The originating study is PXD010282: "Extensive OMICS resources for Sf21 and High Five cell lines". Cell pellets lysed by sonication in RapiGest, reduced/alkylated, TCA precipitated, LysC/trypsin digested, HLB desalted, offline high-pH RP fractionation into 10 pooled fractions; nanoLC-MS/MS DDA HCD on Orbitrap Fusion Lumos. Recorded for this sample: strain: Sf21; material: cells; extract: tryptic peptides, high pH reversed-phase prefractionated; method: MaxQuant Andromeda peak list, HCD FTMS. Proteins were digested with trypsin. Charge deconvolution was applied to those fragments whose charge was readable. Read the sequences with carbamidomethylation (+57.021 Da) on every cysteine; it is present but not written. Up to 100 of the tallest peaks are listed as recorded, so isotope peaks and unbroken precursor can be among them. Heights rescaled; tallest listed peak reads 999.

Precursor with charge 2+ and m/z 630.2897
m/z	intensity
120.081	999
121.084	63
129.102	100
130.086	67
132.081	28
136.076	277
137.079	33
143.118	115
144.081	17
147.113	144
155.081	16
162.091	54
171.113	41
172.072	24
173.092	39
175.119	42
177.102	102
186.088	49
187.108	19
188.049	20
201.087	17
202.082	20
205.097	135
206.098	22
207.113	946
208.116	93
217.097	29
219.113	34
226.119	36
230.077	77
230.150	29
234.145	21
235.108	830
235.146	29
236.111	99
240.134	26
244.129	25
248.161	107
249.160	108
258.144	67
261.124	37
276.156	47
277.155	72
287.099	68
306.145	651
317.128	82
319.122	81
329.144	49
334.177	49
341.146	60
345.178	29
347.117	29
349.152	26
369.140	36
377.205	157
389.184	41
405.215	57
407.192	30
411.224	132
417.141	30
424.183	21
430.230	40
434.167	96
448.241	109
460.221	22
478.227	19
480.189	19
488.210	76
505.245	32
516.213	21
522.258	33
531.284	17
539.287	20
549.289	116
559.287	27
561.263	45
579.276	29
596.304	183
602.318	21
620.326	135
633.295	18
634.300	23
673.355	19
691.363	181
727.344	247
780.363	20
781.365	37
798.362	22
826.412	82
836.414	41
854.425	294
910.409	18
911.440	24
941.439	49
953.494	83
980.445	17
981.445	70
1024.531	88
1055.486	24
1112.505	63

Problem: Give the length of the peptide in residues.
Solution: Peptide length = 11 residues.

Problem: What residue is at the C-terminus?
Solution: K = lysine.

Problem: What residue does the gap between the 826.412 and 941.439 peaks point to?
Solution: Taking the difference yields 115.027, in agreement with aspartate (D), residue mass 115.027.

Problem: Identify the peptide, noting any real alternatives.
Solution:
* FGNDVMGQYTK - 99%

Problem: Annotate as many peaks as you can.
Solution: 120.081 is immonium F, 121.084 is immonium F M+1, 129.102 is y1-H2O, 130.086 is y1-NH3, 136.076 is immonium Y, 137.079 is immonium Y M+1, 147.113 is y1, 177.102 is a2, 205.097 is b2, 206.098 is b2 M+1, 230.150 is y2-H2O, 248.161 is y2, 287.099 is internal GND, 317.128 is internal MGQ, 329.144 is internal NDV, 349.152 is internal GQY, 411.224 is y3, 417.141 is b4-NH3, 434.167 is b4, 480.189 is internal MGQY, 516.213 is b5-NH3, 522.258 is y4-NH3, 539.287 is y4, 579.276 is y5-NH3, 596.304 is y5, 727.344 is y6, 826.412 is y7, 941.439 is y8, 1055.486 is y9, 1112.505 is y10

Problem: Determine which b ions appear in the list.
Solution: b2 and b4.

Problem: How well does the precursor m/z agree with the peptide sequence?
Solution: m/z calculated: 630.2899. Resulting error: -0.3 ppm.

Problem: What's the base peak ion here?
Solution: The signal at m/z 120.081 corresponds to immonium F, namely the immonium ion of phenylalanine.